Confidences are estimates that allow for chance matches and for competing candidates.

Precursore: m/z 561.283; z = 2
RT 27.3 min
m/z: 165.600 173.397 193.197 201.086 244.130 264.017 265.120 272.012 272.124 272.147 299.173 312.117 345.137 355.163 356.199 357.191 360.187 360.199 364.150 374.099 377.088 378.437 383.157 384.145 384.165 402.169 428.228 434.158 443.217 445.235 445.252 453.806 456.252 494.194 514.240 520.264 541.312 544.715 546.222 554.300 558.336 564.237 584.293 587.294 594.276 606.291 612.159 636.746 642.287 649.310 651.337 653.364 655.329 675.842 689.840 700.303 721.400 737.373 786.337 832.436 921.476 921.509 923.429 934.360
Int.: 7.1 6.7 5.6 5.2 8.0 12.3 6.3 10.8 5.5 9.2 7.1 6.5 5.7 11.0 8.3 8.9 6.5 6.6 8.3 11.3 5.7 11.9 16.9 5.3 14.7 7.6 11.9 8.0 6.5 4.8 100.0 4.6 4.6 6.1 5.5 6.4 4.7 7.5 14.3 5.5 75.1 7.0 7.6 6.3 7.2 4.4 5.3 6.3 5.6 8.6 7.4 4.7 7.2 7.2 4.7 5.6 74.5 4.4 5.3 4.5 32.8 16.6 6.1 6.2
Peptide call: EAAEYIAQAR
Certainty: 99%
Could also be: none close
Calculated monoisotopic mass: 1120.5513 Da; Intensity explained: 51%; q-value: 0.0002; Protein match: Peroxisomal biogenesis factor 3 (PEX3, P56589); Protein positions: 44-53
Assigned peaks:
m/z 445.25: y4
m/z 558.34: y5
m/z 721.40: y6
m/z 921.48: y8
m/z 383.16: b4-H2O
m/z 546.22: b5-H2O
m/z 428.23: y4-NH3
m/z 357.19: y3-NH3
m/z 364.15: int. AEY
m/z 244.13: a3
m/z 272.12: b3
m/z 201.09: b2
m/z 541.31: y5-NH3
m/z 832.44: y7-H2O

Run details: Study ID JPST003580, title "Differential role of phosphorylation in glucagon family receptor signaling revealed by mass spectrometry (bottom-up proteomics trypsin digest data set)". The sample was obtained from Homo sapiens. The sample: strain: FreeStyle 293-F; material: cells; treatment: biotinylated GCGR agonist; dose: 1 µM; time: 10 min. The peptides come from proteins digested with trypsin.